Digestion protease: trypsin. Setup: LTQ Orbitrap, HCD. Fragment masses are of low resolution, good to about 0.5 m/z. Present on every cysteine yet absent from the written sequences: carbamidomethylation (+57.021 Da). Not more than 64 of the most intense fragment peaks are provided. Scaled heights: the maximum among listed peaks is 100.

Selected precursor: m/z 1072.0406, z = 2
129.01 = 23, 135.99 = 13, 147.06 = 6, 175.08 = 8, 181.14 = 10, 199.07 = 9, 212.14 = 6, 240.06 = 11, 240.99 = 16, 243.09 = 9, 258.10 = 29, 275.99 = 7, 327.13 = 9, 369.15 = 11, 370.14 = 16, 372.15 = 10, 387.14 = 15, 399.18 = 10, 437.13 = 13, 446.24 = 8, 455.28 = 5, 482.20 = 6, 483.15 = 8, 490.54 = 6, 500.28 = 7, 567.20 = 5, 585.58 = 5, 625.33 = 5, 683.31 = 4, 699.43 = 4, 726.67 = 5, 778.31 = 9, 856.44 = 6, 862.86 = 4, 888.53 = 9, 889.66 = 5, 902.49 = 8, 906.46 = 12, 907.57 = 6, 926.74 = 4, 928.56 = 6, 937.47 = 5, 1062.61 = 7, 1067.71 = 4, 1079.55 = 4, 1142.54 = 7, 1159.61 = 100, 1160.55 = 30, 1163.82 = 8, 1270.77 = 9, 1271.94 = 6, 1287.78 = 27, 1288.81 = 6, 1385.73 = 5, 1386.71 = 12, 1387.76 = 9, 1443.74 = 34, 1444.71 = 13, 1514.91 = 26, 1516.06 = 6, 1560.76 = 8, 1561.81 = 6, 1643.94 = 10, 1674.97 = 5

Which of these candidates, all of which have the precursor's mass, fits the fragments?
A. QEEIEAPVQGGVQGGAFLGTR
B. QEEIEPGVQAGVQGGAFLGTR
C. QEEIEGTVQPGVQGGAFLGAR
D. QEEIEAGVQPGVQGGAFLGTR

Final answer: D, QEEIEAGVQPGVQGGAFLGTR.

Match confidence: 0.99
Fragment annotation:
| m/z | ion |
|---|---|
| 175.08 | y1+ |
| 446.24 | y4+ |
| 778.31 | y8+ |
| 906.46 | y9+ |
| 1062.61 | y11+ |
| 1159.61 | y12+ |
| 1287.78 | y13+ |
| 1386.71 | y14+ |
| 1443.74 | y15+ |
| 1514.91 | y16+ |
| 1643.94 | y17+ |
| 258.10 | b2+ |
| 387.14 | b3+ |
| 500.28 | b4+ |
| 856.44 | b8+ |
| 888.53 | y9-H2O+ |
| 1142.54 | y12-NH3+ |
| 240.06 | b2-H2O+ |
| 240.99 | b2-NH3+ |
| 369.15 | b3-H2O+ |
| 370.14 | b3-NH3+ |
| 482.20 | b4-H2O+ |
| 483.15 | b4-NH3+ |
| 683.31 | b6-NH3+ |
| 889.66 | y9-H2O+ isotope |
| 907.57 | y9+ isotope |
| 1160.55 | y12+ isotope |
| 1288.81 | y13+ isotope |
| 1387.76 | y14+ isotope |
| 1444.71 | y15+ isotope |
| 1516.06 | y16+ isotope |